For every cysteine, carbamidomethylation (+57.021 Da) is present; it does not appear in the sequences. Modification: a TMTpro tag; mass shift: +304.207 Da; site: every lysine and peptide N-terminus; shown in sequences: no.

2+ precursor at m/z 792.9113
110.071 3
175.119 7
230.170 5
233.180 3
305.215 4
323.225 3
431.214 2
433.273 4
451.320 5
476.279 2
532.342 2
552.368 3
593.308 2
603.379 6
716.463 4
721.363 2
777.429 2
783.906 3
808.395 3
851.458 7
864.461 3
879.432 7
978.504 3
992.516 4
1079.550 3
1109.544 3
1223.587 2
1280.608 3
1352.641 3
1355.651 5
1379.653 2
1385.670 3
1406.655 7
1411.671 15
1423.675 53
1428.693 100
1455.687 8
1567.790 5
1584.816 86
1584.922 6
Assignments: 175.119 = y1, 305.215 = intact tag, 476.279 = b2, 593.308 = y5, 721.363 = b4, 777.429 = y7, 783.906 = precursor-H2O++, 808.395 = b5, 864.461 = y8, 879.432 = b6, 978.504 = y9, 992.516 = b7, 1079.550 = b8, 1109.544 = y10, 1223.587 = y11, 1584.816 = precursor
First choice: GNMNSAISVTMR (confidence 0.90)
PTMs: only the fixed ones
Precursor error: -0.2 ppm
Matched intensity: 35%
Bonds covered: 9 of 11
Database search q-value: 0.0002
Protein: Dedicator of cytokinesis 9 (Dock9, F1LSM8)
Organism: Rattus norvegicus
Observed mass: 1583.808 Da

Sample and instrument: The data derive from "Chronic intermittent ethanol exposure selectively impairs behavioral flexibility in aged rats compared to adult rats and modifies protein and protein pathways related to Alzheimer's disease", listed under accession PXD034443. The sample under study is from Rattus norvegicus. The sample: material: hippocampus; time: young adult (8 weeks old at start); tmt mix: ethanol gavage and water gavage rats; fraction: 5. Proteolysis was carried out with trypsin. Acquisition instrument: Q Exactive HF.